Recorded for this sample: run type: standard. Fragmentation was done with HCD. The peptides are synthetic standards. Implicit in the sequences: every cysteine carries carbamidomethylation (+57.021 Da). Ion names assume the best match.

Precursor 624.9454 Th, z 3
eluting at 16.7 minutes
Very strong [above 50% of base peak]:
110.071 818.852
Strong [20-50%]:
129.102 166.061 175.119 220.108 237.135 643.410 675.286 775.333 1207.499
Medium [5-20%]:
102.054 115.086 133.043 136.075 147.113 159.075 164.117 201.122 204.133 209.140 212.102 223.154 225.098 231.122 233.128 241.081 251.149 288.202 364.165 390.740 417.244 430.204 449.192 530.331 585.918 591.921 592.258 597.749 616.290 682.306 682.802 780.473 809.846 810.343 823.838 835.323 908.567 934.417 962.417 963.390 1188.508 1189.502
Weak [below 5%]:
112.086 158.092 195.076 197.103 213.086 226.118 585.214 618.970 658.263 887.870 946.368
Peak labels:
ion	m/z
y1 +R	175.12
y3 +CN	449.19
y3++	225.10
y5 +PE	675.29
y6 +C	835.32
y7 +Q	963.39
y9 +PF	1207.50
y10++ +R	682.31
y12++ +GE	775.33
y13++ +S	818.85
y14+++ +H	591.92
b2 +VH	237.14
y1-NH3	158.09
y5-NH3	658.26
y7-NH3	946.37
y9-H2O	1189.50
y13-H2O++	809.85
y13-NH3++	810.34
a2	209.14
internal SGER	430.20
E immonium	102.05
H immonium	110.07
R-NH3 immonium	112.09
C(cam) immonium	133.04
y14+++ isotope	592.26
y10++ isotope	682.80
Putative peptide: VHSGERPFQCPECNR
How sure: 0.99
Alternative assignments: none found
Mods: only the fixed ones; Calculated monoisotopic mass: 1871.8155 Da; Precursor error: -0.6 ppm; Explained intensity: 56%; Cleavages seen: 10 of 14; Observed mass: 1871.814 Da